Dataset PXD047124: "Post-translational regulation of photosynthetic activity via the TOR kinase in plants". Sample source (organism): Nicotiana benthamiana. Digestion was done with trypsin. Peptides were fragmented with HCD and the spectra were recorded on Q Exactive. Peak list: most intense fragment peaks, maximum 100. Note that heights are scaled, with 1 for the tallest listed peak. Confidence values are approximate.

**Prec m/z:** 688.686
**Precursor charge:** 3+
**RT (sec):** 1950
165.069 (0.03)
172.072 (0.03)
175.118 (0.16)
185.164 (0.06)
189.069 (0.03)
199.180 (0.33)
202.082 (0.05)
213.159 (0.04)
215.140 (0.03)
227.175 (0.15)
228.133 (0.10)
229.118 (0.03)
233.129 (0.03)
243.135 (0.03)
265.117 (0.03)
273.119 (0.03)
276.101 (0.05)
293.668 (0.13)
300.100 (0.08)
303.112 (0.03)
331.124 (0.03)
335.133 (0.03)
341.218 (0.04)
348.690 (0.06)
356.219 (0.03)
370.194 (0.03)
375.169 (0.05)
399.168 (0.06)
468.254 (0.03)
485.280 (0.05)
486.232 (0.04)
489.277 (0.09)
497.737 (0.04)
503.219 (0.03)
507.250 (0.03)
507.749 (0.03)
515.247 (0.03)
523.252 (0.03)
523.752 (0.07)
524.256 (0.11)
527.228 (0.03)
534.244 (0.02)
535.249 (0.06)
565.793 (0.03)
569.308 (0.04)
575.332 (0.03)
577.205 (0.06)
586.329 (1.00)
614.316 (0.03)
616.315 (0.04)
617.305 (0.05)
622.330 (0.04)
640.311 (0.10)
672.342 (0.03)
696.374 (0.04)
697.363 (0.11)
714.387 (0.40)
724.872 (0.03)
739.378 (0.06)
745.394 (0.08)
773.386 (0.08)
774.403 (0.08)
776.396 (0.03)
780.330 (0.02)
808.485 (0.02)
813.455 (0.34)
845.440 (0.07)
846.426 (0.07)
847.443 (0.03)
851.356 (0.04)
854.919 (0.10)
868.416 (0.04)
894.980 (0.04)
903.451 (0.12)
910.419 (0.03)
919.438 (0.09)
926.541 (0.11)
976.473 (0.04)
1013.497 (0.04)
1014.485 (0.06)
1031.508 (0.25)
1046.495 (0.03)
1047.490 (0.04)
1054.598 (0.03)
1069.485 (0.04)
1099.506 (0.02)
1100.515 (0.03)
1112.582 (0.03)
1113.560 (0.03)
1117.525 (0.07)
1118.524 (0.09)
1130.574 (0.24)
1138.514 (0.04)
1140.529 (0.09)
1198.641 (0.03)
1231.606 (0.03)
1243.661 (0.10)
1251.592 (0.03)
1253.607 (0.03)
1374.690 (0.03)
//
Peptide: LLEYGNMLVQEQ(deam)ENVKR - likely, 75% or LLEYGNMLVQEQEN(deam)VKR - long shot, 20%
The doubt is over which residue is modified.
Measured neutral mass: 2063.036 Da
Annotated peaks (top candidate): a2 at 199.180 | y8 at 1031.508 | y9 at 1130.574 | y1 at 175.118 | b2 at 227.175 | y7 at 903.451 | y10 at 1243.661 | y14^2+ at 854.919 | y15^2+ at 919.438 | y13^2+ at 773.386 | y6 at 774.403 | y8-NH3 at 1014.485 | internal LVQ at 341.218 | y10^2+ at 622.330 | y8-H2O at 1013.497 | internal YGN at 335.133 | b3 at 356.219 | internal GNM at 303.112 | y8-NH3^2+ at 507.749 | y11 at 1374.690 | y8-H2O^2+ at 507.250 | y9^2+ at 565.793